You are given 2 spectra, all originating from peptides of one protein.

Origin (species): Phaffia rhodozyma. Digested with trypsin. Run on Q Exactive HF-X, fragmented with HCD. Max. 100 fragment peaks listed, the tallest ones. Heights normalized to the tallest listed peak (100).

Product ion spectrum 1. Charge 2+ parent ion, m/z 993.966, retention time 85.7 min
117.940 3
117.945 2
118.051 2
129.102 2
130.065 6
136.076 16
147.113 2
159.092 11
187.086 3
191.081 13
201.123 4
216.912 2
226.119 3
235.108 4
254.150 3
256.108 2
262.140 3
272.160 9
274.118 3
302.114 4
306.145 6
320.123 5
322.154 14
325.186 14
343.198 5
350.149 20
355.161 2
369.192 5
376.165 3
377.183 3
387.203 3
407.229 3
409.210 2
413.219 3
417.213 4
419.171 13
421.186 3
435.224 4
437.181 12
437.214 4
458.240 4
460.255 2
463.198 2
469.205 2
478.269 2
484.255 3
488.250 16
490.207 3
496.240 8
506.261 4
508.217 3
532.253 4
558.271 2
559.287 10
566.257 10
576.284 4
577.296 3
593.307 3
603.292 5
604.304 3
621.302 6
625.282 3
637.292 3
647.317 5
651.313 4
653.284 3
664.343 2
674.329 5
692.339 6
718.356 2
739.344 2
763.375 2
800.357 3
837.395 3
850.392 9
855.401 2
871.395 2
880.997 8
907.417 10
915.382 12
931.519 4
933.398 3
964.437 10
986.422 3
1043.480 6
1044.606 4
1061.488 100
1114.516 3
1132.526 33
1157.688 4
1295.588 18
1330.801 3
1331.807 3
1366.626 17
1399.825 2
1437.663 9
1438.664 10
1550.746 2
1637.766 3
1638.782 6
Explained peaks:
y1 +K: 147.113
y2 +D: 262.140
y3 +F: 409.210
y4 +S: 496.240
y5 +E: 625.282
y7 +PQ: 850.392
y8 +G: 907.417
y9 +G: 964.437
y10 +P: 1061.488
y11 +A: 1132.526
y12 +Y: 1295.588
y13 +A: 1366.626
y14 +A: 1437.663
y15 +L: 1550.746
y16 +S: 1637.766
b2 +YW: 350.149
b3 +S: 437.181
b5 +LA: 621.302
b6 +A: 692.339
b7 +Y: 855.401
y1-H2O: 129.102
y10-H2O: 1043.480
y11-H2O: 1114.516
b3-H2O: 419.171
b4-H2O: 532.253
b5-H2O: 603.292
b6-H2O: 674.329
b7-H2O: 837.395
a2: 322.154
a5: 593.307
a6: 664.343
int. SL: 201.123
int. PQ: 226.119
int. AY: 235.108
int. SLA-H2O: 254.150
int. WS-H2O: 256.108
int. SLA: 272.160
int. WS: 274.118
int. AAY: 306.145
int. SLAA: 343.198
int. PQE: 355.161
int. WSL-H2O: 369.192
int. AAYA: 377.183
int. WSL: 387.203
int. PGGPQ: 437.214
int. WSLA: 458.240
int. PGGPQE: 566.257
imm. Y: 136.076
imm. W: 159.092
y14 M+1: 1438.664
y16 M+1: 1638.782
Proposed peptides:
1. YWSLAAYAPGGPQESFDK, 0.99

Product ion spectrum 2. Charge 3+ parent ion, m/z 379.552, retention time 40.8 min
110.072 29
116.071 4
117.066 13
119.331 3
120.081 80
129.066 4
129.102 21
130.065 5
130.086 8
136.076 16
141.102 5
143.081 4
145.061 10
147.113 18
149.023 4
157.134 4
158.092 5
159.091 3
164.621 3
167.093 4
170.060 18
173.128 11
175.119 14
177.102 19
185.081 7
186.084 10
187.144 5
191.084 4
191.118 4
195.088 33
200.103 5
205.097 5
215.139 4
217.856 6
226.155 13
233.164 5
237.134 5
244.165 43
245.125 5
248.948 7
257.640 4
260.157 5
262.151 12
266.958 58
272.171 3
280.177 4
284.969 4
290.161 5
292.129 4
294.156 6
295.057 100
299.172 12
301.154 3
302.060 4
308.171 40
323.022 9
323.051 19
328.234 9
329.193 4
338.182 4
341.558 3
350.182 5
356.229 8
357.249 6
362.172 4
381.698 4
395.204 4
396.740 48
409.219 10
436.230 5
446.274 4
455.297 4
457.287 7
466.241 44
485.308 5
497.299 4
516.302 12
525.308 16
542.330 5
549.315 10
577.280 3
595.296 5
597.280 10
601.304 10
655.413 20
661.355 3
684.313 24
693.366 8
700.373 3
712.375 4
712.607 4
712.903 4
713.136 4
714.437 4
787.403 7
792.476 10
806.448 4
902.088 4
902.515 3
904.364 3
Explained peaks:
y1 +K: 147.113
y2 +P: 244.165
y3 +L: 357.249
y4 +Q: 485.308
y6 +GI: 655.413
y7 +H: 792.476
y7^2+: 396.740
y8^2+ +V: 446.274
y10^2+ +GT: 525.308
b2 +SG: 145.061
y1-H2O: 129.102
y1-NH3: 130.086
y2-H2O: 226.155
y10-H2O^2+: 516.302
b8-H2O^2+: 381.698
a2: 117.066
int. VHG: 294.156
int. GIQ: 299.172
int. HGI: 308.171
int. TVH: 338.182
int. GTVH: 395.204
int. HGIQ: 436.230
imm. H: 110.072
Proposed peptides:
1. SGTVHGIQLPK, 0.99

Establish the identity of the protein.
Phosphoribosylaminoimidazole-succinocarboxamide synthase (A0A0F7SQB5).

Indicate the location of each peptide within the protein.
SGTVHGIQLPK (137-147), YWSLAAYAPGGPQESFDK (250-267).

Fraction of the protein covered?
They account for 29 of the protein's 312 residues (9%).